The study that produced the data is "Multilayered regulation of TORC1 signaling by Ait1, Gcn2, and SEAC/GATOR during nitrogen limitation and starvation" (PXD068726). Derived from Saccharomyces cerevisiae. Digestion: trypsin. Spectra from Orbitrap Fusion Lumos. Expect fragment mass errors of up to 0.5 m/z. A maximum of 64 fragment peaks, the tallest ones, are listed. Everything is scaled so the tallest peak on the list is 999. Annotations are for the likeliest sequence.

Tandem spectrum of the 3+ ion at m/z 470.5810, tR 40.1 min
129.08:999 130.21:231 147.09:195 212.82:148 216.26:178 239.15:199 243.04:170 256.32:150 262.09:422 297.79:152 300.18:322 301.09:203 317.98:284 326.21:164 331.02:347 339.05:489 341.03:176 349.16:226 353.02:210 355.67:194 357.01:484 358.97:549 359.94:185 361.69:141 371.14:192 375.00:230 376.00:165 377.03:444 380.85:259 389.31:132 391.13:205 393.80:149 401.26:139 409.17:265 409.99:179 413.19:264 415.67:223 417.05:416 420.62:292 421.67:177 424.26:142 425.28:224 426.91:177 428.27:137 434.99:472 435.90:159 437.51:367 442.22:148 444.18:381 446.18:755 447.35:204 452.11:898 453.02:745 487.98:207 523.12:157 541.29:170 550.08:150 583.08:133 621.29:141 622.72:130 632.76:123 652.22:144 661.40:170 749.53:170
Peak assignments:
ion	m/z
y1 +K	147.09
y2 +D	262.09
y3 +S	349.16
y4 +P	446.18
y6 +SK	661.40
y6^2	331.02
b5	621.29
b2-NH3	239.15
b3-H3PO4	339.05
b6-H3PO4^2	326.21
a3	409.17
y1-H2O or b2^2	129.08
y4 isotope	447.35
Candidate peptides: {"VRT(+79.97)LAQSKPSDK": "75%", "VRTLAQS(+79.97)KPSDK": "20%"}
The doubt is over which residue is modified.
Protein: Nucleoporin NUP145 (NUP145, P49687); Location: 637-648; Protein's organism: Saccharomyces cerevisiae